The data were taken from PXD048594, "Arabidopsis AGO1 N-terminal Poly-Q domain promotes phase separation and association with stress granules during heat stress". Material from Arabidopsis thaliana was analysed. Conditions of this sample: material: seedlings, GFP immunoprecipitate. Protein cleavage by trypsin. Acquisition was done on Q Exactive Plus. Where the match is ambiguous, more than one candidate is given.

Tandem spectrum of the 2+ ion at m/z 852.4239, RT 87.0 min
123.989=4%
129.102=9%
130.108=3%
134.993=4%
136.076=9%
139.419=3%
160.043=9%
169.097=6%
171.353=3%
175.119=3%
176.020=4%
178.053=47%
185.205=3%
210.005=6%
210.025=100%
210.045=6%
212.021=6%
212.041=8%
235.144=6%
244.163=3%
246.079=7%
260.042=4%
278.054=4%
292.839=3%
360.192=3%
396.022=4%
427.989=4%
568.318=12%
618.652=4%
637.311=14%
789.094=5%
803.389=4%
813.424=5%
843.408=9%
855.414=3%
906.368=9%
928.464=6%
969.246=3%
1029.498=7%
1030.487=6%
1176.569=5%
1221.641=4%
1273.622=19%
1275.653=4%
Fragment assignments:
* 136.076 = immonium Y
* 175.119 = y(1)
* 235.144 = a(2)
* 360.192 = b(3)
* 568.318 = y(5)
* 637.311 = y(12)(2+)
* 813.424 = y(8)
* 843.408 = precursor-H2O(2+)
* 1029.498 = y(10)
* 1176.569 = y(11)
* 1273.622 = y(12)
Best candidate: VYPAPFTDSSAPPQAR
Confidence in the match: high
Modified residues: none
Precursor error: +1.0 ppm
Bond coverage: 7 of 15
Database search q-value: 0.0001
Measured neutral mass: 1702.833 Da